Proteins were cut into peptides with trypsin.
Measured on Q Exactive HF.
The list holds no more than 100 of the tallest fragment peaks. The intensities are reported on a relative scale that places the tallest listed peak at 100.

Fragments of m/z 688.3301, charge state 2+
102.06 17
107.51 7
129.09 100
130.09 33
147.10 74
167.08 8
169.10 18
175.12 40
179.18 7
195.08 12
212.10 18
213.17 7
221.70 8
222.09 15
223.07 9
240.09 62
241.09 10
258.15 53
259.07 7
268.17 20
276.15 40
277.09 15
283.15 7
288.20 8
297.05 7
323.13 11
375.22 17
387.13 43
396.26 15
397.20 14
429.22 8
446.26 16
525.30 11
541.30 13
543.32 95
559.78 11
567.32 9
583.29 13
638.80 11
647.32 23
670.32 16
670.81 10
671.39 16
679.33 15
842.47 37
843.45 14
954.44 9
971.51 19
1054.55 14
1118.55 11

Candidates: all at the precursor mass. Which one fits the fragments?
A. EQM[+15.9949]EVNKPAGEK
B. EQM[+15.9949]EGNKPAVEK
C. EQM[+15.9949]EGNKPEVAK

Choice B, EQM[+15.9949]EGNKPAVEK.

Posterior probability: 99%
Ion assignments: 276.15 is y2, 375.22 is y3, 446.26 is y4, 543.32 is y5, 842.47 is y8, 971.51 is y9, 1118.55 is y10, 559.78 is y10^2, 130.09 is y1-NH3, 525.30 is y5-H2O, 1054.55 is y10-CH4SO, 240.09 is b2-H2O, 387.13 is b3-H2O, 102.06 is a1, 679.33 is prec-H2O^2, 169.10 is internal PA, 268.17 is internal PAV, 277.09 is internal M[+15.9949]E, 396.26 is internal KPAV